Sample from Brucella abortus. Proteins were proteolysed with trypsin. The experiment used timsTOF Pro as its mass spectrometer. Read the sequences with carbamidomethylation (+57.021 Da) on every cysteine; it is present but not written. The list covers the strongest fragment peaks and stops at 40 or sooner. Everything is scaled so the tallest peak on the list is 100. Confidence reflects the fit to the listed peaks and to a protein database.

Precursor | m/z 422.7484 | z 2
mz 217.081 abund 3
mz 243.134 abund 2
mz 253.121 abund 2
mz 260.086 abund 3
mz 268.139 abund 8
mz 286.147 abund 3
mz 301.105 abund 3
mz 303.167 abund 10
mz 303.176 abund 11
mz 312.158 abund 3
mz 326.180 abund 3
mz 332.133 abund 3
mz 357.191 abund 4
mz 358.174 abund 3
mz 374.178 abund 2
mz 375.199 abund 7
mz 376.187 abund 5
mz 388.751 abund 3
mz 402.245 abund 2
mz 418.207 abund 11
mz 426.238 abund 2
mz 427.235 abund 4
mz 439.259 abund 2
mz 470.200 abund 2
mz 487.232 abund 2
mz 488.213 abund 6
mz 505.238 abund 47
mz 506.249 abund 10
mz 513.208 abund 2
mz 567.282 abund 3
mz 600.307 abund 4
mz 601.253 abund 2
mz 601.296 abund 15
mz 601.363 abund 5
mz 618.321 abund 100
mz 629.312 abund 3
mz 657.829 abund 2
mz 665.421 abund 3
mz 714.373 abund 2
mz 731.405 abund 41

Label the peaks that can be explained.
303.176 y3
418.207 y4
505.238 y5
253.121 y5^2+
618.321 y6
731.405 y7
286.147 y3-NH3
487.232 y5-H2O
488.213 y5-NH3
600.307 y6-H2O
601.296 y6-NH3
714.373 y7-NH3

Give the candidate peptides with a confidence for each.
ILLSDAGR - almost certain, 99%

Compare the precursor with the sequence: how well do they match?
The error is +1.0 ppm, given a calculated m/z of 422.7480.

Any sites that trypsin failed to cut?
No missed cleavages.

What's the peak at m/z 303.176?
The identity of the m/z 303.176 peak is y3: the last 3 residues (AGR), charge 1+.

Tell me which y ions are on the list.
y3, y4, y5, y6 and y7.